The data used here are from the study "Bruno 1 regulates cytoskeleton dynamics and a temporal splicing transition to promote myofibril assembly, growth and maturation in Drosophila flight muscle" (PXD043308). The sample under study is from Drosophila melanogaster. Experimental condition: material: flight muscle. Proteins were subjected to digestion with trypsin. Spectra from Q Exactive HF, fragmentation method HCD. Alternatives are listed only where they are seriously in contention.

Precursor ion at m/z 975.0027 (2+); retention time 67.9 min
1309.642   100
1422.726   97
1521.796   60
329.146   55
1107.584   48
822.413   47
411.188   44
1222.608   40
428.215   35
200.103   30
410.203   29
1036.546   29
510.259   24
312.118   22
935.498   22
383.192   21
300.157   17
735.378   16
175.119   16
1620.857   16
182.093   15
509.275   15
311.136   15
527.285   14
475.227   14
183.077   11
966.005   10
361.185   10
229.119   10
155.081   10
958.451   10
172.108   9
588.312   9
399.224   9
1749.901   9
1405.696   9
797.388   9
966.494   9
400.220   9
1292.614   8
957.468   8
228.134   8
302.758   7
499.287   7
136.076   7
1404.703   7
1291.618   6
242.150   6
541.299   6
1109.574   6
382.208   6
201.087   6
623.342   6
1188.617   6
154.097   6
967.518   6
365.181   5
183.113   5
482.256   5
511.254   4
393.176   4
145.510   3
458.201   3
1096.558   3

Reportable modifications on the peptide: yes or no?
Negative.

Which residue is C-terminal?
Arginine, R.

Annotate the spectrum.
175.12 (y1) | 361.19 (y3) | 475.23 (y4) | 588.31 (y5) | 735.38 (y6) | 822.41 (y7) | 935.50 (y8) | 1036.55 (y9) | 1107.58 (y10) | 1222.61 (y11) | 1309.64 (y12) | 1422.73 (y13) | 1521.80 (y14) | 1620.86 (y15) | 1749.90 (y16) | 200.10 (b2) | 329.15 (b3) | 428.22 (b4) | 527.29 (b5) | 458.20 (y4-NH3) | 1292.61 (y12-NH3) | 1404.70 (y13-H2O) | 1405.70 (y13-NH3) | 182.09 (b2-H2O) | 183.08 (b2-NH3) | 311.14 (b3-H2O) | 312.12 (b3-NH3) | 410.20 (b4-H2O) | 411.19 (b4-NH3) | 509.28 (b5-H2O) | 510.26 (b5-NH3) | 623.34 (b6-NH3) | 172.11 (a2) | 400.22 (a4) | 499.29 (a5) | 966.01 (precursor-H2O^2+) | 966.49 (precursor-NH3^2+) | 201.09 (internal AE) | 228.13 (internal IN) | 229.12 (internal EV) | 300.16 (internal AEV) | 399.22 (internal AEVV)

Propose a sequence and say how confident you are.
QAEVVLSDATLSFINGER
Estimated probability: 99%
Lower-ranked matches: none

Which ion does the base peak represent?
What appears at m/z 1309.642 is y12, namely the last 12 residues (SDATLSFINGER), charge 1+.

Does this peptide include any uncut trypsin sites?
None were missed.

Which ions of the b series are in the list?
b2, b3, b4 and b5.

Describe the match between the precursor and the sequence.
Against the calculated m/z of 975.0024, the error is +0.3 ppm.